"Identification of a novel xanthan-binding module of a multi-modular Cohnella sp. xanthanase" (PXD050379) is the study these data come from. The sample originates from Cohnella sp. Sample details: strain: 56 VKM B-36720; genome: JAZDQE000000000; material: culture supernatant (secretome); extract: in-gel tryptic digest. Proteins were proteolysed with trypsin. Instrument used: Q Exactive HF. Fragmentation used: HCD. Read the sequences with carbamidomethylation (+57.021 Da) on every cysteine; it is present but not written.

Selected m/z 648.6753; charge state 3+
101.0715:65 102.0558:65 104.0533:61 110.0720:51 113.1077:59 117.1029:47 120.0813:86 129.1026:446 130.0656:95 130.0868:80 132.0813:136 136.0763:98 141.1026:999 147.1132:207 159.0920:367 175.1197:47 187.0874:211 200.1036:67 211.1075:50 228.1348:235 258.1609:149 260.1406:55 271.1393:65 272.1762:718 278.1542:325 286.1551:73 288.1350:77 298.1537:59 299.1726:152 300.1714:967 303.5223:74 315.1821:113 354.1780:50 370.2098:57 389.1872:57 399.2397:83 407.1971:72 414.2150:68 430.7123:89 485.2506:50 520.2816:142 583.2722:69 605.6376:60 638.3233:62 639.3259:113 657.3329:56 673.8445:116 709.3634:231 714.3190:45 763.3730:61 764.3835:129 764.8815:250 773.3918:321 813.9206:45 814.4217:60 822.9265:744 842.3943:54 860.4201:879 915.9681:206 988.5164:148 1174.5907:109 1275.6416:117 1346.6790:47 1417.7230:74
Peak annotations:
147.1132	y1 +K
278.1542	y2 +M
407.1971	y3 +E
520.2816	y4 +I
763.3730	y7 +GAD
860.4201	y8 +P
430.7123	y8 2+
988.5164	y9 +K
1174.5907	y10 +W
1275.6416	y11 +T
638.3233	y11 2+
1346.6790	y12 +A
673.8445	y12 2+
1417.7230	y13 +A
709.3634	y13 2+
773.3918	y14 2+ +Q
822.9265	y15 2+ +V
915.9681	y16 2+ +W
300.1714	b2 +IW
399.2397	b3 +V
129.1026	y1-H2O
130.0868	y1-NH3
389.1872	y3-H2O
764.3835	y14-H2O 2+
764.8815	y14-NH3 2+
813.9206	y15-H2O 2+
272.1762	a2
200.1036	int(QA)
228.1348	int(VQ)
258.1609	int(WV-CO)
260.1406	int(TW-CO)
271.1393	int(QAA)
286.1551	int(WV)
288.1350	int(TW)
299.1726	int(VQA)
315.1821	int(WK)
370.2098	int(VQAA)
414.2150	int(WVQ)
485.2506	int(WVQA)
583.2722	int(PGADIE)
101.0715	imm. Q
102.0558	imm. E
104.0533	imm. M
159.0920	imm. W
814.4217	y15-H2O 2+ 13C
What it could be:
* IWVQAATWKPGADIEMK | high
Backbone bonds with an ion: 14 of 16
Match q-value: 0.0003
Measured neutral mass: 1943.004 Da
Order not shown by the fragments: G11-D13